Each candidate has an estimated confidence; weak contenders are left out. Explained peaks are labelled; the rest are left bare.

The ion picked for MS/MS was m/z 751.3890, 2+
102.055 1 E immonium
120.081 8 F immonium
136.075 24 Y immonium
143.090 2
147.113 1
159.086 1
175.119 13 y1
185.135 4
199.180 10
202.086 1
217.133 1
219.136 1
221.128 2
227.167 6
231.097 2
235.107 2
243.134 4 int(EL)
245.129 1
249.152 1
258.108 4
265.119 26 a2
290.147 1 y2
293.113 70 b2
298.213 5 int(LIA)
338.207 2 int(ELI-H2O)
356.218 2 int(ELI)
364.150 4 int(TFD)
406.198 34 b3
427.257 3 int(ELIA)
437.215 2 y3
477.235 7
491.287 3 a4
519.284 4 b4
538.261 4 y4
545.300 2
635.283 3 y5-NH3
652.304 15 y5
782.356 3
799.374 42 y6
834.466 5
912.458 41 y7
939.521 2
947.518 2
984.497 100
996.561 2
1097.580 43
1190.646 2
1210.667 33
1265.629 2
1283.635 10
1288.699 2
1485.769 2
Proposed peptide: YELIALFNTFDR 99%
Mods: none; Elemental formula: C71H104N16O20; Share of listed intensity explained: 55%; Bonds covered: 10 of 11; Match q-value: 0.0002

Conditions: Protein cleavage by trypsin.